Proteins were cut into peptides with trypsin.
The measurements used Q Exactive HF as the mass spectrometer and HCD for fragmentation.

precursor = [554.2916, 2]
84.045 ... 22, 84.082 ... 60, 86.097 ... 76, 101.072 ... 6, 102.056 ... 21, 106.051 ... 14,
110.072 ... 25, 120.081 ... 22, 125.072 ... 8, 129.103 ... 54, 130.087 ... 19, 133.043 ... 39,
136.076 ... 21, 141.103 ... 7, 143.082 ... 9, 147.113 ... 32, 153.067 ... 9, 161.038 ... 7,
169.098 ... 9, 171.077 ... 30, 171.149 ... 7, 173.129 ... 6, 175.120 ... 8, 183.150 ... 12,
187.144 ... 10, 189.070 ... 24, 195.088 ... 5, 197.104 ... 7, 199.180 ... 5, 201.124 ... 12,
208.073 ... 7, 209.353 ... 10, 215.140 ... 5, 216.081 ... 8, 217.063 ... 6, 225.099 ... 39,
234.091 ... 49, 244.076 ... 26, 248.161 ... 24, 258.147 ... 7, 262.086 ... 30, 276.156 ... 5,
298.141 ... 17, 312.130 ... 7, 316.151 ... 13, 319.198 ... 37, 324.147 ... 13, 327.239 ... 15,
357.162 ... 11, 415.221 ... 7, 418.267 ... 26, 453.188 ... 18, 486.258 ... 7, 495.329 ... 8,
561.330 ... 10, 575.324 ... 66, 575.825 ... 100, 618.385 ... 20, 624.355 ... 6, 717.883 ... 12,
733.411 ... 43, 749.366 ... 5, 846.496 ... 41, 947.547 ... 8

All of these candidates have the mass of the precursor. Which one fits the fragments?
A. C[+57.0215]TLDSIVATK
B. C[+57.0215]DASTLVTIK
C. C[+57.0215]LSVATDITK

Candidate A. For the b and y ions, the match counts are 9 for A, 2 for B and 3 for C.

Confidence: 99%
Fragment annotation:
- immonium L/I, 86.097
- immonium K-NH3, 84.082
- y1-H2O, 129.103
- a2, 234.091
- y7, 733.411
- y8, 846.496
- a1, 133.043
- y3, 319.198
- y1, 147.113
- b2, 262.086
- b2-H2O, 244.076
- y4, 418.267
- y2, 248.161
- y6, 618.385
- y1-NH3, 130.087
- internal LDS-H2O, 298.141
- internal LDS, 316.151
- b3-H2O, 357.162
- y9, 947.547
- internal DSIV, 415.221